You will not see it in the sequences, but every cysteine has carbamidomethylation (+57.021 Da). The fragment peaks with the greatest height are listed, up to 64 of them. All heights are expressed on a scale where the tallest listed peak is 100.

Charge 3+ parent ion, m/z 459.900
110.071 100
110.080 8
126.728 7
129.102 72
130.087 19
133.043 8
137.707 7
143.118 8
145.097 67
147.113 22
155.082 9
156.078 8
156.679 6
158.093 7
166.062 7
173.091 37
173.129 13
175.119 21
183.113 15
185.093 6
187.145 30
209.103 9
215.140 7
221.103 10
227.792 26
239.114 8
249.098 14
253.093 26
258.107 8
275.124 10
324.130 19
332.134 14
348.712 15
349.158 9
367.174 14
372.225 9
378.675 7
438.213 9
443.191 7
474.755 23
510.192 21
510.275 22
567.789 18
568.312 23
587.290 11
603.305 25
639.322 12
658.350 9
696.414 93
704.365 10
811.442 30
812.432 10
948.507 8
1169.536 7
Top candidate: TAADAHDPARPGAK - 99%
Mods: none
Molecular formula: C57H92N20O20
Monoisotopic mass: 1376.6797 Da
Backbone bonds with an ion: 8 of 13
Protein: Alpha-2-macroglobulin (A2M, Q7SIH1)
Position in protein: 950-963
Organism: Bos taurus
Measured neutral mass: 1376.678 Da
Termini: one end was not made by the enzyme
Order taken from the database: T1-A2, P8-R10, P11-A13
Explained peaks:
ion	m/z
imm H	110.071
y7	696.414
y1-H2O	129.102
a2	145.097
b2	173.091
y8	811.442
HD internal	253.093
y12²⁺	603.305
y9²⁺	474.755
y1	147.113
y10²⁺	510.275
y1-NH3	130.087
DAH internal	324.130
y11²⁺	567.789
y7²⁺	348.712
b6-H2O²⁺	275.124
y4	372.225
b2-H2O	155.082
AH internal	209.103
AAD internal	258.107
y9	948.507

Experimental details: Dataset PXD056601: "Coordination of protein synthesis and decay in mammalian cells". Origin (species): Mus musculus. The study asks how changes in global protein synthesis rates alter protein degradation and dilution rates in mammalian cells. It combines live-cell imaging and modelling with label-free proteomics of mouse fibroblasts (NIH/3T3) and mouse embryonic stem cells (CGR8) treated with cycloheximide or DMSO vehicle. Digested with trypsin. Spectra were recorded on Orbitrap Exploris 480 using HCD fragmentation.